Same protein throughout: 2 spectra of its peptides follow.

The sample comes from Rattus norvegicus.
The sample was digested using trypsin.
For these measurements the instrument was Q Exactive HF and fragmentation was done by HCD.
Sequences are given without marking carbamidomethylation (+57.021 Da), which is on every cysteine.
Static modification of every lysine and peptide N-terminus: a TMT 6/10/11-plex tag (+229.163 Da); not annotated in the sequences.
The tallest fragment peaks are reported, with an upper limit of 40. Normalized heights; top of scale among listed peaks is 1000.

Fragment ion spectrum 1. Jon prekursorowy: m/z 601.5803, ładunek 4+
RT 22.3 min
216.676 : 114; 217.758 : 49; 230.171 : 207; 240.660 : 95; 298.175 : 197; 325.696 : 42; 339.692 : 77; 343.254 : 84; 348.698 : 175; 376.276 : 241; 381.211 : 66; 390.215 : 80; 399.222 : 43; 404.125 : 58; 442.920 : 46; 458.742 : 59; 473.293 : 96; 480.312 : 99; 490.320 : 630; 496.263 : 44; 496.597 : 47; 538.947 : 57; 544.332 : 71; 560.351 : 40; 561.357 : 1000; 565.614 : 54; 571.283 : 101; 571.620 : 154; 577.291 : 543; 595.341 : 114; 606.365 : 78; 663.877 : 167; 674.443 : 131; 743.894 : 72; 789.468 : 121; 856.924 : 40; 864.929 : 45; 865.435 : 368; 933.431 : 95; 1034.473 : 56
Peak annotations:
y1 +K 376.276
y2 +N 490.320
y3 +A 561.357
y4 +I 674.443
y5 +D 789.468
b1 +I 343.254
b2 +H 480.312
b2++ 240.660
b3 +D 595.341
b3++ 298.175
b4++ +T 348.698
b5++ +T 399.222
b7++ +GK 606.365
b8++ +D 663.877
b8+++ 442.920
b9++ +C 743.894
b9+++ 496.263
b10+++ +Q 538.947
b11++ +D 865.435
b11+++ 577.291
y2-NH3 473.293
y3-NH3 544.332
b4-H2O++ 339.692
b5-H2O++ 390.215
b11-NH3++ 856.924
int DCQ 404.125
whole tag 230.171
b9+++ 13C 496.597
Candidate: IHDTTGKDCQDIANK (firm, 99%)

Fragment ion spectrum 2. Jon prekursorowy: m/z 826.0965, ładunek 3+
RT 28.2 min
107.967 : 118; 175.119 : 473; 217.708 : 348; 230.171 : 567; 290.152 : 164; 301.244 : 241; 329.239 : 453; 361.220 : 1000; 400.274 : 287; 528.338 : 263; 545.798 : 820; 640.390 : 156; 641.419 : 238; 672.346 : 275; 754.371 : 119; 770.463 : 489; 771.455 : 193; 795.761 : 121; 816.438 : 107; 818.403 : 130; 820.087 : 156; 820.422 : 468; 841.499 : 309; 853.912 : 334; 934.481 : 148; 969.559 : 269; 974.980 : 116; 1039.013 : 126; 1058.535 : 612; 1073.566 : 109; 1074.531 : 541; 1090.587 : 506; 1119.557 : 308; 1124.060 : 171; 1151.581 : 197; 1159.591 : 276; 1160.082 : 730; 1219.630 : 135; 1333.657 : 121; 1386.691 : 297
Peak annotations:
y1 +R 175.119
y3 +SV 361.220
y7 1090.587
y7++ 545.798
y8 +E 1219.630
y10++ +CQ 754.371
y12++ +AQ 853.912
y14++ +LE 974.980
y15++ +Q 1039.013
y16++ +A 1074.531
b1 +V 329.239
b2 +A 400.274
b3 +Q 528.338
b4 +L 641.419
b5 +E 770.463
b6 +A 841.499
b7 +Q 969.559
b10 +CQE 1386.691
b14++ 1058.535
b16++ +SV 1151.581
y7-NH3 1073.566
a1 301.244
p-H2O+++ 820.087
p-NH3+++ 820.422
whole tag 230.171
Candidate: VAQLEAQCQEPCKDSVR (firm, 99%)

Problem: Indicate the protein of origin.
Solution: Fibrinogen gamma chain (Fgg, P02680).

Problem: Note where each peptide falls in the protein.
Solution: VAQLEAQCQEPCKDSVR (154-170), IHDTTGKDCQDIANK (171-185).

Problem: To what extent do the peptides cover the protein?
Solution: Coverage: 32 of 445 residues, 7%.